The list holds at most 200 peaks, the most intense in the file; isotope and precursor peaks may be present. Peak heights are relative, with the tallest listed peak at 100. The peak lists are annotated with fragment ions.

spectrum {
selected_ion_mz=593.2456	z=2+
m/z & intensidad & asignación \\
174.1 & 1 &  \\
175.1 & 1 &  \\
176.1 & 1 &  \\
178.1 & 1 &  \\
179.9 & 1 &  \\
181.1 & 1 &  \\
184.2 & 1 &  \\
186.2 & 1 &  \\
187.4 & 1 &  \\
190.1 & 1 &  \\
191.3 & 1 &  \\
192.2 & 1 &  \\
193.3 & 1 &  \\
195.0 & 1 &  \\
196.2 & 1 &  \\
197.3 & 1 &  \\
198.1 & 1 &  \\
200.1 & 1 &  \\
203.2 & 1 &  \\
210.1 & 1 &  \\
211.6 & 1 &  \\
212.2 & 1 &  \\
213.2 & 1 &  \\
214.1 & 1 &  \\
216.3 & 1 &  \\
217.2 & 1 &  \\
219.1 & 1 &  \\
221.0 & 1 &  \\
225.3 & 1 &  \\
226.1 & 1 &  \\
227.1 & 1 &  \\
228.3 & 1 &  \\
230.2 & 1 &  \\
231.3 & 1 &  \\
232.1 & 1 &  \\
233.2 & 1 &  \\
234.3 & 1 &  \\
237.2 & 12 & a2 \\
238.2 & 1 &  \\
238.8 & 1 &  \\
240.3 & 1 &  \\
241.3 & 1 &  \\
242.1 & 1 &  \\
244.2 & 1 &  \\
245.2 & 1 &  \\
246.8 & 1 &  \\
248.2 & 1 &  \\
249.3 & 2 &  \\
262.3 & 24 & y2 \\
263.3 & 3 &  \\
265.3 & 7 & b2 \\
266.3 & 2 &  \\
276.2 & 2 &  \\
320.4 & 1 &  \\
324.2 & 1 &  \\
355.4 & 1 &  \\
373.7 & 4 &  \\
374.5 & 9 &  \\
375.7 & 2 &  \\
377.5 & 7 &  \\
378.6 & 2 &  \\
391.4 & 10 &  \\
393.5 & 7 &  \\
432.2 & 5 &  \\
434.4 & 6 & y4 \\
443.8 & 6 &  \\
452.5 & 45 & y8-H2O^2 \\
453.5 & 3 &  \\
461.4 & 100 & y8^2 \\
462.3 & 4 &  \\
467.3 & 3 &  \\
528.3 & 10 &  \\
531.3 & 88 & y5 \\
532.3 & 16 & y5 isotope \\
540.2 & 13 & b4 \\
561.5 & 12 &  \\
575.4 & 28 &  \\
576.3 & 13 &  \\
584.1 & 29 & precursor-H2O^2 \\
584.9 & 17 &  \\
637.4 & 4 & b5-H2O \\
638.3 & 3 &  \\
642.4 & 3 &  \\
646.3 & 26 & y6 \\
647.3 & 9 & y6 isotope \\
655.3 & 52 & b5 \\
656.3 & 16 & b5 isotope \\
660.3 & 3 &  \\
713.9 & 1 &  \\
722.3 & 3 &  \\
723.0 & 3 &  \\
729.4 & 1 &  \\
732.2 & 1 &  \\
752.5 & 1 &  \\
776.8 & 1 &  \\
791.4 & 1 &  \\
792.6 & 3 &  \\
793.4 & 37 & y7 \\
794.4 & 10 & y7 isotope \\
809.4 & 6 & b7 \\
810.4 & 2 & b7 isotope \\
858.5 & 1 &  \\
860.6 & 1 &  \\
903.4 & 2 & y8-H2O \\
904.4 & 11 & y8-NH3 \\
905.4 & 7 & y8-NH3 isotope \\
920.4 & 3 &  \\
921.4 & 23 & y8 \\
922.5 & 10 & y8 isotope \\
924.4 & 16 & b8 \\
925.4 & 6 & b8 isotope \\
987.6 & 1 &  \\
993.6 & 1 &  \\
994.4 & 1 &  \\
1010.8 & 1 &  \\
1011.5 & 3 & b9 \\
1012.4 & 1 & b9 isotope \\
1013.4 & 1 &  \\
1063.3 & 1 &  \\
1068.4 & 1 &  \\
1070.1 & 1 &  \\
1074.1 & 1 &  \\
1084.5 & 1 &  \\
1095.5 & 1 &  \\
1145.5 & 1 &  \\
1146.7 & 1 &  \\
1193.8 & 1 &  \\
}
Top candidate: TYQM[Oxidation]DPGN[Deamidated]SR
Conf.: 0.98
Modifications: oxidation on M4 and deamidation on N8; Molecular formula: C47H72N14O20S; Calculated monoisotopic mass: 1184.4768 Da; Precursor error: -0.1 ppm; Matched intensity: 75%; Measured neutral mass: 1184.477 Da; Stretches of unproven order: T1-Y2

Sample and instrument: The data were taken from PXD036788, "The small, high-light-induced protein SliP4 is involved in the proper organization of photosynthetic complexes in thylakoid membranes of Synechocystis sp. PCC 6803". In terms of species, the sample is from Synechocystis sp. PCC 6803. Protein digestion was performed with trypsin. Measurements were performed with LTQ Orbitrap Velos as the instrument. Low-resolution MS/MS; allow 0.5 m/z on fragment masses.